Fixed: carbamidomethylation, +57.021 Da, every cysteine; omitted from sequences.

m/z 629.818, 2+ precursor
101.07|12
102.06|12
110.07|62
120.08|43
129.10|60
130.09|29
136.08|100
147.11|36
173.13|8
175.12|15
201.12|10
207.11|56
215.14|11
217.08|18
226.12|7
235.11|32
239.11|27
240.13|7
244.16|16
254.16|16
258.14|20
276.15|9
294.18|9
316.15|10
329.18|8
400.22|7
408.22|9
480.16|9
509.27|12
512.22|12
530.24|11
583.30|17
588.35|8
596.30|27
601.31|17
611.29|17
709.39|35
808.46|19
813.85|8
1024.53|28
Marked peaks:
147.11 → y1 +K
294.18 → y2 +F
408.22 → y3 +N
509.27 → y4 +T
596.30 → y5 +S
709.39 → y6 +L
808.46 → y7 +V
1024.53 → y9 +SE
235.11 → b2 +YA
129.10 → y1-18
130.09 → y1-17
207.11 → a2
173.13 → LS-28 internal
201.12 → LS internal
217.08 → SE internal
316.15 → SEV internal
102.06 → imm(E)
120.08 → imm(F)
136.08 → imm(Y)
Matches:
1. YASEVLSTNFK - confident
Elemental formula: C57H87N13O19 | Neutral mass: 1257.621 Da | Cleavage: one end was not made by the enzyme | Order not fixed by the main ion series: Y1-A2, S3-E4

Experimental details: Enzymatic digestion was performed using trypsin. Measurements were performed with Q Exactive HF-X as the instrument.